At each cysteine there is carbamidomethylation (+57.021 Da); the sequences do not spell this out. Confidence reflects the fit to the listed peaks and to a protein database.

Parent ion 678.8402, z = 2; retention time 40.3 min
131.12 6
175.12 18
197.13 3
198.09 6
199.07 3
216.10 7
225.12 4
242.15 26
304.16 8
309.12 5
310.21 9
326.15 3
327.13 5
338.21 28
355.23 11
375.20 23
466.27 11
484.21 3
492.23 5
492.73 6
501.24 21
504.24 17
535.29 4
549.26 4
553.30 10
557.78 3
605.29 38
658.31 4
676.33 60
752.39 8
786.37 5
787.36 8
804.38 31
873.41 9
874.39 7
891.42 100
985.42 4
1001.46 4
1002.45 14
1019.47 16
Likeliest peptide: [Gln->pyro-Glu]-QLLQSQATEAER
Confidence in the match: 99%
Next best: nothing close
PTMs: cyclisation to pyroglutamate on the N-terminus
Chemical formula: C56H93N17O22
Calculated mass: 1355.6681 Da
Source protein: Adenomatous polyposis coli protein (APC, P25054)
Protein positions: 233-244
Order not fixed by the main ion series: Q1-L2
Explained peaks: y1 (175.12) | a2 (197.13) | internal QS-H2O (198.09) | internal QS (216.10) | b2 (225.12) | internal LQ (242.15) | y2 (304.16) | a3 (310.21) | b3 (338.21) | internal LLQ (355.23) | y3 (375.20) | b4 (466.27) | y9-H2O++ (501.24) | y4 (504.24) | b5-H2O (535.29) | b5 (553.30) | y10-H2O++ (557.78) | y5 (605.29) | y6-H2O (658.31) | y6 (676.33) | b7 (752.39) | y7-H2O (786.37) | y7-NH3 (787.36) | y7 (804.38) | y8-H2O (873.41) | y8-NH3 (874.39) | y8 (891.42) | y9-H2O (1001.46) | y9-NH3 (1002.45) | y9 (1019.47)

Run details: Origin (species): Homo sapiens. Protease used: trypsin. MS2 fragmentation method: HCD.